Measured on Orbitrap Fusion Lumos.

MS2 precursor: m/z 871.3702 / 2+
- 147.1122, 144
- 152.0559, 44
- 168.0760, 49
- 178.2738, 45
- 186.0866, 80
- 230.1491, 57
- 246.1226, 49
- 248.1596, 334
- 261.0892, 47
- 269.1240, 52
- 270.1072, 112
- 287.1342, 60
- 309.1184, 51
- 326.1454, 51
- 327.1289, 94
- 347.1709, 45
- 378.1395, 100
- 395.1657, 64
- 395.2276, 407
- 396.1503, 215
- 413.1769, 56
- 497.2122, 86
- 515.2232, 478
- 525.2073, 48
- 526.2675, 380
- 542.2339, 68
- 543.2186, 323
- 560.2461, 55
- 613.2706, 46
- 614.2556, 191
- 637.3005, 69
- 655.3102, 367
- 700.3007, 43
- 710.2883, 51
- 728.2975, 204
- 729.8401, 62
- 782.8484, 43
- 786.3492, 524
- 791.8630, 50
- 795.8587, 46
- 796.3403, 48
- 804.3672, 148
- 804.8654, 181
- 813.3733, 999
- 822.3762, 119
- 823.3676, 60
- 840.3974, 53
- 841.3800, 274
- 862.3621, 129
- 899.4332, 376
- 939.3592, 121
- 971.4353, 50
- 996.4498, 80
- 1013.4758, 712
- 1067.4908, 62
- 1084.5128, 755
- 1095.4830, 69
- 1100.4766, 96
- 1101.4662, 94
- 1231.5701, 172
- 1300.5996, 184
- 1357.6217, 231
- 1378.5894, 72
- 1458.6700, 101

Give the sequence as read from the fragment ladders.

A precursor at m/z 871.3702 with charge 2+ means a neutral mass of 1740.726 Da.

The y series goes from the C-terminus, and its starting value is water plus a proton (19.018):
y1 147.1122: +128.0944 = K
y2 248.1596: +101.0474 = T
y3 395.2276: +147.0680 = F
y4 526.2675: +131.0399 = M
y5 655.3102: +129.0427 = E
y6 786.3492: +131.0390 = M
y7 899.4332: +113.0840 = L/I
y8 1013.4758: +114.0426 = N
y9 1084.5128: +71.0370 = A
y10 1231.5701: +147.0573 = F
The gap from the last y ion to the whole peptide (MH+) is 510.16, which corresponds to unidentified residues

Start at 1.007 (a proton) and follow the b series from the N-terminus:
b2 186.0866: +185.0793 = possibly A + N, or G + Q
b3 287.1342: +101.0476 = T

Given the precursor mass, the b ion at 287.1342 and the y ion at 1231.5701 break bonds that are 224.04 apart: unidentified residues

Together the steps give {185.0793}T{224.04}FANLMEMFTK, with each open stretch written as its mass. Mass does not tell L from I, so L stands for either.

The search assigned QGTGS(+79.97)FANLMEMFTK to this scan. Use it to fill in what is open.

185.0793: QG, 185.080 by calculation
224.04: GS(+79.97), 224.020 by calculation
Peptide mass: 1740.725 Da (calculated).

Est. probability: 99%
Annotated peaks: 147.1122 is y1; 248.1596 is y2; 395.2276 is y3; 526.2675 is y4; 655.3102 is y5; 786.3492 is y6; 899.4332 is y7; 1013.4758 is y8; 1084.5128 is y9; 1231.5701 is y10; 728.2975 is y12(2+); 186.0866 is b2; 287.1342 is b3; 230.1491 is y2-H2O; 637.3005 is y5-H2O; 996.4498 is y8-NH3; 1067.4908 is y9-NH3; 1300.5996 is y11-H3PO4; 1357.6217 is y12-H3PO4; 1458.6700 is y13-H3PO4; 729.8401 is y13-H3PO4(2+); 168.0760 is b2-H2O; 269.1240 is b3-H2O; 270.1072 is b3-NH3; 326.1454 is b4-H2O; 327.1289 is b4-NH3; 413.1769 is b5-H3PO4; 560.2461 is b6-H3PO4; 939.3592 is b9-NH3; 822.3762 is p-H3PO4(2+); 862.3621 is p-H2O(2+); 261.0892 is int. ME